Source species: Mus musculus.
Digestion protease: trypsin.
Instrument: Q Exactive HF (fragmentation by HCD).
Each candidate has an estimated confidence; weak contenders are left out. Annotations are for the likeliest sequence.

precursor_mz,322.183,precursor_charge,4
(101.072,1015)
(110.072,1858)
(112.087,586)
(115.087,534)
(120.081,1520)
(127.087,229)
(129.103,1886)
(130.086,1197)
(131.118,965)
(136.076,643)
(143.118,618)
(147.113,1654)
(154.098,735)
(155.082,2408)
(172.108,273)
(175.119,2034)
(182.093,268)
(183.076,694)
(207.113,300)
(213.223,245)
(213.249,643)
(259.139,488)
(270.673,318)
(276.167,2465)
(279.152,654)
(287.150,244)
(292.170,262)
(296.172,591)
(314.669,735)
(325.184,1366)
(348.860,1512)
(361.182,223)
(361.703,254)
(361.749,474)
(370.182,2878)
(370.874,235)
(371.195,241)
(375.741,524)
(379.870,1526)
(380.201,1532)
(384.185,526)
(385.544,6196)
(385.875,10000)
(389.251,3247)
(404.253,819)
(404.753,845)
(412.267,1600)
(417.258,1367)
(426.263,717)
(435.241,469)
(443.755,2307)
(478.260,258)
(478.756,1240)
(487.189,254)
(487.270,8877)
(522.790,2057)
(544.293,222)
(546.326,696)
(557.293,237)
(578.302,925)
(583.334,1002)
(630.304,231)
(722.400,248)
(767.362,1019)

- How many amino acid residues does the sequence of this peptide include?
  The peptide has 11 residues.

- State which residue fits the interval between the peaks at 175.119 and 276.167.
  The spacing of 101.048 matches threonine (T), whose residue mass is 101.048.

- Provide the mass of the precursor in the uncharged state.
  The value is 1284.703 Da, the product of (m/z − 1.00728) and 4.

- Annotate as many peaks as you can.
  - y1 +R, 175.119
- y2 +T, 276.167
- y3 +I, 389.251
- y5 +GH, 583.334
- y5^2, 292.170
- y7^2 +FR, 443.755
- y7^3, 296.172
- y8^2 +S, 487.270
- y8^3, 325.184
- y9^2 +A, 522.790
- y9^3, 348.860
- y2-NH3, 259.139
- y6-NH3, 722.400
- y6-NH3^2, 361.703
- y7-NH3^2, 435.241
- y8-H2O^2, 478.260
- y8-NH3^2, 478.756
- y10-NH3^2, 578.302
- Imm-Q, 101.072
- Imm-H, 110.072
- Imm-R-NH3, 112.087
- Imm-F, 120.081

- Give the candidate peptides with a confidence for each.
  1) IQASFRGHITR | 99%

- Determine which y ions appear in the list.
  y1, y2, y3, y5, y7, y8 and y9.

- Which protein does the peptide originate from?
  Neuromodulin (Gap43, P06837), residues 38 to 48.